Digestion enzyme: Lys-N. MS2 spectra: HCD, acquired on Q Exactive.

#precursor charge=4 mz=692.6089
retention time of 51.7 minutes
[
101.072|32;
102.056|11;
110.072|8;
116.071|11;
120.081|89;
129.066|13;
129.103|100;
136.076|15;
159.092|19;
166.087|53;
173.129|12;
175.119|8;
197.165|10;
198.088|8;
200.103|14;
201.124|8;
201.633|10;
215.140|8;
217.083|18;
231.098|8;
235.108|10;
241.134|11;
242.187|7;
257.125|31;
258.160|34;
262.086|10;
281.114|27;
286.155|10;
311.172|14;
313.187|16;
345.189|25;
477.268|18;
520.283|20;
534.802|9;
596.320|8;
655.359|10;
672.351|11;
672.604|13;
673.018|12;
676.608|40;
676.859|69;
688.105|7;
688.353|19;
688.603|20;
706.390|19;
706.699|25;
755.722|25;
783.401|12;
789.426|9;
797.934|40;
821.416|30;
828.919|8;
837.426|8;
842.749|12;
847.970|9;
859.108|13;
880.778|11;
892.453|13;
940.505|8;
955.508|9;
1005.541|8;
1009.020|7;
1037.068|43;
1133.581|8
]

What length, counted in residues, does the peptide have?
Length: 23 residues.

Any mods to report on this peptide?
Yes, list oxidation on M4.

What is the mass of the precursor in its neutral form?
The expression (m/z − 1.00728) × 4 evaluates to 2766.406 Da.

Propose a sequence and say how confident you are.
KLNM[+15.9949]FTTELDELRTQLESAERAR (confident)

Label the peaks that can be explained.
imm. Q 101.072
imm. E 102.056
imm. F 120.081
y1 175.119
y3++ 201.633
b2 242.187
y8+++ 311.172
y6++ 345.189
y12+++ 477.268
y13+++ 520.283
y15+++ 596.320
y17+++ 673.018
precursor-CH4SO++++ 676.608
precursor-CH4SO++++ isotope 676.859
precursor-H2O++++ 688.105
precursor-NH3++++ 688.353
precursor-NH3++++ isotope 688.603
y12-H2O++ 706.390
y18+++ 706.699
y19+++ 755.722
y14-NH3++ 828.919
y14++ 837.426
y21+++ 842.749
y17++ 1009.020

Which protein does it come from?
Myosin heavy chain (BOX15_Mlig030327g1, A0A267EE99), residues 1674 to 1696; number of other genes with the same peptide: 4.

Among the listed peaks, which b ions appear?
b2.

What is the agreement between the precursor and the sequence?
That is an error of +3.4 ppm, since the calculated m/z is 692.6065.